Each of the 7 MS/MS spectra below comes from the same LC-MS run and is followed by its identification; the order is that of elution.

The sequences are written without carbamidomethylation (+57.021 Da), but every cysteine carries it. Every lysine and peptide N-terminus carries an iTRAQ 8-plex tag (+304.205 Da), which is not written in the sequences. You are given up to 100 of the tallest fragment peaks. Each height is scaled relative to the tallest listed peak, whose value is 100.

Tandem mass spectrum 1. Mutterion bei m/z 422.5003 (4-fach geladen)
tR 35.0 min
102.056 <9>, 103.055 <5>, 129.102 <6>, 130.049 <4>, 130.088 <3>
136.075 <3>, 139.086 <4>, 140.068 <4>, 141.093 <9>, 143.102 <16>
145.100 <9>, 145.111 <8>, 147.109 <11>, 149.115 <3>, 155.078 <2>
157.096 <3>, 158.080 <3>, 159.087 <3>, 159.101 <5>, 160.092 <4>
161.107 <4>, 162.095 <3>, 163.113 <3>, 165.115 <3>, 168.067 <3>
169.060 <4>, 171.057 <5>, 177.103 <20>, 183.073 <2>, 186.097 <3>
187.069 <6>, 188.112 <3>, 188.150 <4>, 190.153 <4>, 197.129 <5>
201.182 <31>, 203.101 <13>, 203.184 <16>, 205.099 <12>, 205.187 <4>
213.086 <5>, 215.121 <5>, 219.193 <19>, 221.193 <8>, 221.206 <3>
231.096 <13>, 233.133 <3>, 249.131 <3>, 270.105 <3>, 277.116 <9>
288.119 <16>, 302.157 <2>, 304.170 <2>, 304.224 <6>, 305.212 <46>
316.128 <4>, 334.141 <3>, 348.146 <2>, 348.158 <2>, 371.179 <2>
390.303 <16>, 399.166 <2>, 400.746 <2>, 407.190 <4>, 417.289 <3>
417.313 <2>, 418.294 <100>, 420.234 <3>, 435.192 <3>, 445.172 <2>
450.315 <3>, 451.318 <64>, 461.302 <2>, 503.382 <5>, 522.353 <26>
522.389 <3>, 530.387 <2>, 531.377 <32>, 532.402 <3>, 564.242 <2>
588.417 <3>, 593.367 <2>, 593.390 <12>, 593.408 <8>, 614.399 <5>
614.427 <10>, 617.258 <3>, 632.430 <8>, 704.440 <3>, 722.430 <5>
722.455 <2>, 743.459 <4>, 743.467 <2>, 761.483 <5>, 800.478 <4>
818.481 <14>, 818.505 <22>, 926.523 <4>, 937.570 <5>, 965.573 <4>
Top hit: IITEGFEAAK - 99%
Fragment matches: 451.318 y1+ | 522.353 y2+ | 593.390 y3+ | 722.430 y4+ | 926.523 y6+ | 418.294 b1+ | 531.377 b2+ | 632.430 b3+ | 761.483 b4+ | 818.481 b5+ | 965.573 b6+ | 614.427 b3-H2O+ | 743.459 b4-H2O+ | 800.478 b5-H2O+ | 390.303 a1+ | 503.382 a2+ | 288.119 int TEG | 316.128 int EGF-H2O | 334.141 int EGF | 305.212 cleaved tag

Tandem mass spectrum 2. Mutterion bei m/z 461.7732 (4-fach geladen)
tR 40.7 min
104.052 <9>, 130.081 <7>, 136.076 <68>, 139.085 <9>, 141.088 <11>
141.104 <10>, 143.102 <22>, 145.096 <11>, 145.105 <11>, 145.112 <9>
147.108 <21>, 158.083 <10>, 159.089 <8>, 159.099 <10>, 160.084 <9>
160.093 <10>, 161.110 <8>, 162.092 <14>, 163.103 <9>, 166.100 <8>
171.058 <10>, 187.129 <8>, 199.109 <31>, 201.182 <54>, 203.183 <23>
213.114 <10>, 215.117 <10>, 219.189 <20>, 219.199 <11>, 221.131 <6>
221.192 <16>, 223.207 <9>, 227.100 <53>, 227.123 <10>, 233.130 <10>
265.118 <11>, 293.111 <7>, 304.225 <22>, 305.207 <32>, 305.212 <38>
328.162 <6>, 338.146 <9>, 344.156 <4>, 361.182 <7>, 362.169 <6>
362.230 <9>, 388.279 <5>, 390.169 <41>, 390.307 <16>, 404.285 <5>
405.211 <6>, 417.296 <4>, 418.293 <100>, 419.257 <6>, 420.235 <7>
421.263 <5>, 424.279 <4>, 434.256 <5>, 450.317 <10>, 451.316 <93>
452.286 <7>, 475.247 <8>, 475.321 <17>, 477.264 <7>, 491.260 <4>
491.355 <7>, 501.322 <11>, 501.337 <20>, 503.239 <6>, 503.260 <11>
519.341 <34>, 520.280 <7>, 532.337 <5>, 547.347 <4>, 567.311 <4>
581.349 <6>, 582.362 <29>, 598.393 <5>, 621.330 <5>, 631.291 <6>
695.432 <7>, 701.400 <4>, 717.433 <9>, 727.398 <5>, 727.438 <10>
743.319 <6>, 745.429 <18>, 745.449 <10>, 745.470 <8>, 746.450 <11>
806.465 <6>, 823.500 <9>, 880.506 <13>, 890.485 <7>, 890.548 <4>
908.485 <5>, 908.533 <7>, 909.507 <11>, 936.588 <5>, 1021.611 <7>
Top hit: LTPEYLQLMK - 99%
Fragment matches: 451.316 y1+ | 582.362 y2+ | 695.432 y3+ | 823.500 y4+ | 936.588 y5+ | 418.293 b1+ | 519.341 b2+ | 745.449 b4+ | 908.485 b5+ | 806.465 y4-NH3+ | 501.337 b2-H2O+ | 598.393 b3-H2O+ | 727.438 b4-H2O+ | 890.485 b5-H2O+ | 390.307 a1+ | 491.355 a2+ | 880.506 a5+ | 405.211 int YLQ | 104.052 Imm-M | 136.076 Imm-Y | 305.212 cleaved tag

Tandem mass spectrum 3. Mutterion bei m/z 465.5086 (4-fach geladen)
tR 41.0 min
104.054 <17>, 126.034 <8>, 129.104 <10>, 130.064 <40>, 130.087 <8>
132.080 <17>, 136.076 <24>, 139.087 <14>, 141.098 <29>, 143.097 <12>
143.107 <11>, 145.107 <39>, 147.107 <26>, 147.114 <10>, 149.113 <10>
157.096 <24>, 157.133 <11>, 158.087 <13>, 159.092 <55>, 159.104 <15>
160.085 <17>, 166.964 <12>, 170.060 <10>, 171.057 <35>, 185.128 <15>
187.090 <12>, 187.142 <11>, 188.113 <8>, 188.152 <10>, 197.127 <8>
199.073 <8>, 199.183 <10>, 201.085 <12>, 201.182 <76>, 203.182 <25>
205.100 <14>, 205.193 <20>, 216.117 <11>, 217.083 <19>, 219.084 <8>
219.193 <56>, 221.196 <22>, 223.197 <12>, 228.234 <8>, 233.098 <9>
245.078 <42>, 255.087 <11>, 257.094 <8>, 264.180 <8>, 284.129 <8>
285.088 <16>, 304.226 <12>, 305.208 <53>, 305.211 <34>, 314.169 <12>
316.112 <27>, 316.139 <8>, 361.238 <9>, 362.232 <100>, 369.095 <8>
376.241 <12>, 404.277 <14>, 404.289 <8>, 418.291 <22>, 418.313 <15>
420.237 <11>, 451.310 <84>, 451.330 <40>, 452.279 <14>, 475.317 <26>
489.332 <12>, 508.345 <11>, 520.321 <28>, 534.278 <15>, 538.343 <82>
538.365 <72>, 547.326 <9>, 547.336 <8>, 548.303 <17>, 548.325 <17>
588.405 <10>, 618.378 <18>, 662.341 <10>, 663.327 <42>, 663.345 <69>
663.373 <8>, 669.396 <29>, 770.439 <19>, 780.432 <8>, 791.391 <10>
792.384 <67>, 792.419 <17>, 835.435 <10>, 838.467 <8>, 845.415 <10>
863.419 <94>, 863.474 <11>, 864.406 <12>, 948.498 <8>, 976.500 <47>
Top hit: GWDEALLTMSK - 99%
Fragment matches: 451.310 y1+ | 538.343 y2+ | 669.396 y3+ | 770.439 y4+ | 362.232 b1+ | 548.303 b2+ | 663.345 b3+ | 792.384 b4+ | 863.419 b5+ | 976.500 b6+ | 845.415 b5-H2O+ | 520.321 a2+ | 314.169 int EAL | 316.112 int DEA | 104.054 Imm-M | 159.092 Imm-W | 305.211 cleaved tag

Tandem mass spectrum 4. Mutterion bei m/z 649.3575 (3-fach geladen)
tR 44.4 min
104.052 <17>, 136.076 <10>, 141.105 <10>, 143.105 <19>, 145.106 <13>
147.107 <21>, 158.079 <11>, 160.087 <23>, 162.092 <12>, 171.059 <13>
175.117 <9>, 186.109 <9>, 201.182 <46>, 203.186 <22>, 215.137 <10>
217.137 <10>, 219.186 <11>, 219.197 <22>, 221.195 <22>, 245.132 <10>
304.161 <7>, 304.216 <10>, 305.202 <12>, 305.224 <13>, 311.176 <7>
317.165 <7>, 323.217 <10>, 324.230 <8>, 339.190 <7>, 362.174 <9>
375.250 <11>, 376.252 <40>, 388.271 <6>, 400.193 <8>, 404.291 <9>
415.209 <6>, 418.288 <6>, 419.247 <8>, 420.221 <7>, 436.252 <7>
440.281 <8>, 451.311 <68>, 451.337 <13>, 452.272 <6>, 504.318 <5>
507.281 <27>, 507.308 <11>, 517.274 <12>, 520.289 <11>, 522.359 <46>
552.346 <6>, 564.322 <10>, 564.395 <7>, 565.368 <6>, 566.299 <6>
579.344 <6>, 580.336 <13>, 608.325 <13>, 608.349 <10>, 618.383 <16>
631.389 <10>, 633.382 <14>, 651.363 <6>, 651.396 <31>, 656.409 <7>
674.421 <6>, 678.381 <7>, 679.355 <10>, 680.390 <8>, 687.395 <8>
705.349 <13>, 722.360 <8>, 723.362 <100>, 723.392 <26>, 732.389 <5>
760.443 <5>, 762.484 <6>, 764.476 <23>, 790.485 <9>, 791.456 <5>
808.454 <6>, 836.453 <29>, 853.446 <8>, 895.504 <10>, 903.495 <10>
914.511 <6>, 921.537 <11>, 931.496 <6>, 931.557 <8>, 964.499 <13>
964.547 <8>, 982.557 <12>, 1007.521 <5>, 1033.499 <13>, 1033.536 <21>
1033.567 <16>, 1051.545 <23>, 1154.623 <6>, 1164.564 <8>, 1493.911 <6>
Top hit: AMTDLQSMLEAK - 99%
Fragment matches: 451.311 y1+ | 522.359 y2+ | 651.396 y3+ | 764.476 y4+ | 982.557 y6+ | 376.252 b1+ | 507.281 b2+ | 608.349 b3+ | 723.362 b4+ | 836.453 b5+ | 964.499 b6+ | 1051.545 b7+ | 633.382 y3-H2O+ | 964.547 y6-H2O+ | 705.349 b4-H2O+ | 1033.536 b7-H2O+ | 1164.564 b8-H2O+ | 580.336 a3+ | 808.454 a5+ | 104.052 Imm-M

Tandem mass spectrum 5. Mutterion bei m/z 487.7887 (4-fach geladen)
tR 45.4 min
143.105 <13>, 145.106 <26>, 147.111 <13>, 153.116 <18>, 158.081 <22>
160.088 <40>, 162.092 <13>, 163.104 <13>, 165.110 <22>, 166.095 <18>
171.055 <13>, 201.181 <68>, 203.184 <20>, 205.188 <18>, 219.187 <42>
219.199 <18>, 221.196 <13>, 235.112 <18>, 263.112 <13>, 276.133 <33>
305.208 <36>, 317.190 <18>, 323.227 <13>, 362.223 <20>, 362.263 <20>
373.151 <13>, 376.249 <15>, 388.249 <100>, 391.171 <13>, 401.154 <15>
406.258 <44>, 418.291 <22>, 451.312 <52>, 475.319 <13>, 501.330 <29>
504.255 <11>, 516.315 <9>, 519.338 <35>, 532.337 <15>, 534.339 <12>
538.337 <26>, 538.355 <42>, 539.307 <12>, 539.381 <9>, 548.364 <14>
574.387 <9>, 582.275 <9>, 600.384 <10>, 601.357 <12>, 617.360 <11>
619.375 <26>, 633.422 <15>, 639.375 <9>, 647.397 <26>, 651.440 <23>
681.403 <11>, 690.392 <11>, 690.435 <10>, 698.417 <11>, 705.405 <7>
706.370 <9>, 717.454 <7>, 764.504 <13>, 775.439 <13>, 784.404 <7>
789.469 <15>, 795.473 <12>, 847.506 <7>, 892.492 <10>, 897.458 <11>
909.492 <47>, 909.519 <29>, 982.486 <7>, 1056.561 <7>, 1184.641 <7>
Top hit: TIQFDFQILSK - 99%
Fragment matches: 451.312 y1+ | 538.355 y2+ | 651.440 y3+ | 764.504 y4+ | 406.258 b1+ | 519.338 b2+ | 647.397 b3+ | 909.492 b5+ | 1056.561 b6+ | 1184.641 b7+ | 633.422 y3-H2O+ | 501.330 b2-H2O+

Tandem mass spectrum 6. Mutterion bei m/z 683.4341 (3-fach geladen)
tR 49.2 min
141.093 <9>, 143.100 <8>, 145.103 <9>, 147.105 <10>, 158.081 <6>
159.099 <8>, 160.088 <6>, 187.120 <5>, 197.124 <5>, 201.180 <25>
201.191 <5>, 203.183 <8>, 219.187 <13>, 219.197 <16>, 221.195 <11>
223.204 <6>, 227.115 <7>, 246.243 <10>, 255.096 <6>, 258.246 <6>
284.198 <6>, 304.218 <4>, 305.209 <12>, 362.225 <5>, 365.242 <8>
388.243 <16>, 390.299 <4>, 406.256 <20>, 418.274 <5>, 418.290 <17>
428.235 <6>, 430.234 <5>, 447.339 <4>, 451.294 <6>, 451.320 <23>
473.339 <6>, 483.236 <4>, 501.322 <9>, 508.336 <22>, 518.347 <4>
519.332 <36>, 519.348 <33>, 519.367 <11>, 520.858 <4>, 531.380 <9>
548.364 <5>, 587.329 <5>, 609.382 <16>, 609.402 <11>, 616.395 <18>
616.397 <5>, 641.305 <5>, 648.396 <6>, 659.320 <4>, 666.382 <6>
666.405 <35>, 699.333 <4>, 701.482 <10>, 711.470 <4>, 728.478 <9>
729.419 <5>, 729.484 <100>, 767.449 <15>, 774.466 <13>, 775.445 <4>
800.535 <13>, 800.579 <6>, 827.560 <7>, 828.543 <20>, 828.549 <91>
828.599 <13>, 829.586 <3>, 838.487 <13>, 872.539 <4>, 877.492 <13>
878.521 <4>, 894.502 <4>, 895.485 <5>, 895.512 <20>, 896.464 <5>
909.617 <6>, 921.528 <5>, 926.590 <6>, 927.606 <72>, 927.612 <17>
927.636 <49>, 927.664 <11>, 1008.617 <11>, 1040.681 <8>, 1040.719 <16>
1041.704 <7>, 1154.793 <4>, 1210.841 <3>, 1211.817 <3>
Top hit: TLPLVVILGATGTGK - 99%
Fragment matches: 451.320 y1+ | 508.336 y2+ | 609.382 y3+ | 666.405 y4+ | 767.449 y5+ | 838.487 y6+ | 895.512 y7+ | 1008.617 y8+ | 406.256 b1+ | 519.348 b2+ | 616.397 b3+ | 729.484 b4+ | 828.549 b5+ | 927.612 b6+ | 1040.719 b7+ | 648.396 y4-H2O+ | 877.492 y7-H2O+ | 711.470 b4-H2O+ | 909.617 b6-H2O+ | 701.482 a4+ | 284.198 int ILG | 305.209 cleaved tag

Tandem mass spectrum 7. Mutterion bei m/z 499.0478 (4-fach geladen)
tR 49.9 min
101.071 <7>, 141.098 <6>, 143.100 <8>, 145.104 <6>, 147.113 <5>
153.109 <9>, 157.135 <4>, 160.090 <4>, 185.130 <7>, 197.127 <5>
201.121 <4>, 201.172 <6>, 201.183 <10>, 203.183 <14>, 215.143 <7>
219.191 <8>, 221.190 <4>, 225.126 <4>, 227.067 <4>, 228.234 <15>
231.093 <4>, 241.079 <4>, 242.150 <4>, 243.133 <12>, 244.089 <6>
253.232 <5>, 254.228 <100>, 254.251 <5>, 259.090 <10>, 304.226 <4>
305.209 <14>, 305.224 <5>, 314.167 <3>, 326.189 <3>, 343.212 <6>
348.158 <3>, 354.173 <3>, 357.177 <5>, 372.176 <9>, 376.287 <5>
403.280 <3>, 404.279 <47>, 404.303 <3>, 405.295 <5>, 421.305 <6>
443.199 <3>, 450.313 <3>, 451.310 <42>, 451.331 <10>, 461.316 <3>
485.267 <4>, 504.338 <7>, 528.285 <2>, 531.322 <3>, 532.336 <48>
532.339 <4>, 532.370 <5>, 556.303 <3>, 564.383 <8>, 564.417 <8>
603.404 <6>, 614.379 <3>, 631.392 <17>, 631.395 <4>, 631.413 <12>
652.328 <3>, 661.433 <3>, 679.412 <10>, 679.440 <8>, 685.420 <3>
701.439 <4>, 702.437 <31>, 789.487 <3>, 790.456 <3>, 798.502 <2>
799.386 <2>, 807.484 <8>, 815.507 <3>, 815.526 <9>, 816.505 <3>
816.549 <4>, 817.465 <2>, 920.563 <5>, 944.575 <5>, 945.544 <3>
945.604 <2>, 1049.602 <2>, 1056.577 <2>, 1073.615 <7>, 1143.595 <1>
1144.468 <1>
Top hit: VQVALEELQDLK - 99%
Fragment matches: 451.310 y1+ | 679.440 y3+ | 807.484 y4+ | 920.563 y5+ | 1049.602 y6+ | 404.279 b1+ | 532.339 b2+ | 631.413 b3+ | 702.437 b4+ | 815.526 b5+ | 944.575 b6+ | 1073.615 b7+ | 789.487 y4-H2O+ | 790.456 y4-NH3+ | 614.379 b3-NH3+ | 685.420 b4-NH3+ | 798.502 b5-NH3+ | 1056.577 b7-NH3+ | 376.287 a1+ | 504.338 a2+ | 603.404 a3+ | 314.167 int ALE | 357.177 int LQD | 372.176 int LEE | 101.071 Imm-Q | 305.209 cleaved tag

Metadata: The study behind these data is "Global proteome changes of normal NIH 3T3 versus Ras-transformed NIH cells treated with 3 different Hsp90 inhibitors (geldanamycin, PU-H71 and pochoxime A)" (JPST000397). Sample organism: Mus musculus. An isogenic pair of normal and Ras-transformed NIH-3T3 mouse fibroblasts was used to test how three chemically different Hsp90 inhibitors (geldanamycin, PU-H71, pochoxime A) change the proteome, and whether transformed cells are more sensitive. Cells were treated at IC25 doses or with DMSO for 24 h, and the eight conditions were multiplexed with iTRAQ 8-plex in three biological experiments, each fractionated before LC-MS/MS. The digest was prepared with trypsin. The peptides were measured on TripleTOF 5600.